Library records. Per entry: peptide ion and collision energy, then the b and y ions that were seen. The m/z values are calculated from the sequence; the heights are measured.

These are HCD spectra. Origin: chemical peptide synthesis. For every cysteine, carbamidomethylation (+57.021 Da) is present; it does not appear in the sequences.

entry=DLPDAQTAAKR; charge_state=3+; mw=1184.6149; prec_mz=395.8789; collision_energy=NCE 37
ProductMz | I(rel) | Annotation
--- | --- | ---
546.336 | 100 | y5
175.119 | 97 | y1
860.458 | 72 | y8
745.432 | 68 | y7
445.288 | 58 | y4
374.251 | 47 | y3
674.394 | 41 | y6
303.214 | 21 | y2
430.733 | 12 | y8 2+
229.118 | 11 | b2
373.219 | 6 | y7 2+
479.259 | 6 | y9 2+
223.148 | 3 | y4 2+
337.701 | 3 | y6 2+
187.629 | 2 | y3 2+
273.672 | 2 | y5 2+
$$$$

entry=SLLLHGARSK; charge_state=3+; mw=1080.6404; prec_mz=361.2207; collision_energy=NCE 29
ProductMz | I(rel) | Annotation
--- | --- | ---
328.185 | 100 | y6 2+
518.305 | 53 | y5
655.363 | 31 | y6
441.269 | 25 | y8 2+
384.727 | 21 | y7 2+
201.123 | 11 | b2
497.811 | 6 | y9 2+
768.448 | 5 | y7
461.283 | 4 | y4
147.113 | 1 | y1
$$$$

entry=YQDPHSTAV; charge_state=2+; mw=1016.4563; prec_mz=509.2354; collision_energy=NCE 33
ProductMz | I(rel) | Annotation
--- | --- | ---
611.315 | 100 | y6
514.262 | 39 | y5
292.129 | 37 | b2
118.086 | 24 | y1
407.156 | 23 | b3
726.342 | 22 | y7
189.123 | 19 | y2
854.400 | 19 | y8
900.385 | 6 | b8
641.268 | 5 | b5
364.654 | 4 | b6 2+
728.300 | 4 | b6
829.348 | 4 | b7
321.138 | 3 | b5 2+
377.203 | 3 | y4
415.177 | 3 | b7 2+
427.704 | 3 | y8 2+
290.171 | 2 | y3
$$$$

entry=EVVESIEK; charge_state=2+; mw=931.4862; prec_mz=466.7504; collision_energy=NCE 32
ProductMz | I(rel) | Annotation
--- | --- | ---
704.383 | 100 | y6
605.314 | 90 | y5
476.271 | 74 | y4
229.118 | 40 | b2
276.155 | 35 | y2
147.113 | 32 | y1
389.239 | 12 | y3
352.695 | 9 | y6 2+
803.451 | 6 | y7
$$$$

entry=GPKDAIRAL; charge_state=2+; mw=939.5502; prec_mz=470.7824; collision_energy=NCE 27
ProductMz | I(rel) | Annotation
--- | --- | ---
658.388 | 100 | y6
786.483 | 39 | y7
543.361 | 38 | y5
393.745 | 33 | y7 2+
442.272 | 30 | y8 2+
155.081 | 26 | b2
398.203 | 16 | b4
283.176 | 15 | b3
472.324 | 15 | y4
369.716 | 12 | b7 2+
405.235 | 10 | b8 2+
359.240 | 9 | y3
469.241 | 7 | b5
582.325 | 5 | b6
132.102 | 2 | y1
203.139 | 2 | y2
$$$$

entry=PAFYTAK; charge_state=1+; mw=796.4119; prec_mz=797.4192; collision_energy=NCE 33
ProductMz | I(rel) | Annotation
--- | --- | ---
316.166 | 100 | b3
169.097 | 52 | b2
319.198 | 38 | y3
482.261 | 36 | y4
479.229 | 23 | b4
629.329 | 23 | y5
580.277 | 17 | b5
218.150 | 15 | y2
147.113 | 14 | y1
651.314 | 13 | b6
700.366 | 10 | y6
$$$$

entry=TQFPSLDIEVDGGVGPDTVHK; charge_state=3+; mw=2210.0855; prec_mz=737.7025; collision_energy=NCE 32
ProductMz | I(rel) | Annotation
--- | --- | ---
230.114 | 100 | b2
753.389 | 42 | y7
1081.527 | 29 | y11
966.500 | 28 | y10
917.963 | 23 | y18 2+
284.172 | 21 | y2
377.182 | 17 | b3
991.497 | 17 | y19 2+
1309.638 | 15 | y13
655.323 | 14 | y13 2+
696.367 | 14 | y6
1180.596 | 14 | y12
484.288 | 11 | y4
909.479 | 11 | y9
869.436 | 8 | y17 2+
789.378 | 6 | b7
852.457 | 6 | y8
1422.722 | 5 | y14
1537.749 | 5 | y15
902.462 | 4 | b8
1031.504 | 4 | b9
147.113 | 3 | y1
348.687 | 3 | y6 2+
383.240 | 3 | y3
483.754 | 3 | y10 2+
561.267 | 3 | b5
599.315 | 3 | y5
674.351 | 3 | b6
541.267 | 2 | y11 2+
769.378 | 2 | y15 2+
1737.865 | 2 | y17
426.732 | 1 | y8 2+
455.243 | 1 | y9 2+
$$$$

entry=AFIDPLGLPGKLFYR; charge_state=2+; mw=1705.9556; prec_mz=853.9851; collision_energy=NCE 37
ProductMz | I(rel) | Annotation
--- | --- | ---
880.504 | 100 | y7
1260.746 | 55 | y11
1050.609 | 35 | y9
219.113 | 30 | b2
1163.693 | 10 | y10
440.756 | 9 | y7 2+
993.588 | 9 | y8
175.119 | 8 | y1
630.877 | 8 | y11 2+
1375.773 | 8 | y12
783.451 | 6 | y6
485.251 | 5 | y3
598.335 | 5 | y4
332.197 | 4 | b3
447.224 | 4 | b4
338.182 | 3 | y2
714.382 | 3 | b7
497.298 | 2 | y8 2+
582.350 | 2 | y10 2+
726.430 | 2 | y5
525.808 | 1 | y9 2+
688.390 | 1 | y12 2+
$$$$

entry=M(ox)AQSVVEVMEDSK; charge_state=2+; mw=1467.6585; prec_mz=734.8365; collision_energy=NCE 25
ProductMz | I(rel) | Annotation
--- | --- | ---
936.434 | 100 | y8
1122.535 | 86 | y10
347.138 | 64 | b3
837.366 | 57 | y7
219.080 | 44 | b2
609.255 | 42 | y5
708.323 | 31 | y6
1035.503 | 31 | y9
1250.593 | 31 | y11
434.170 | 18 | b4
478.214 | 16 | y4
234.145 | 15 | y2
533.239 | 14 | b5
349.172 | 13 | y3
632.307 | 13 | b6
625.800 | 12 | y11 2+
1321.630 | 9 | y12
147.113 | 8 | y1
860.418 | 8 | b8
761.350 | 6 | b7
1120.501 | 3 | b10
468.721 | 2 | y8 2+
991.459 | 2 | b9
1235.528 | 2 | b11
661.319 | 1 | y12 2+
$$$$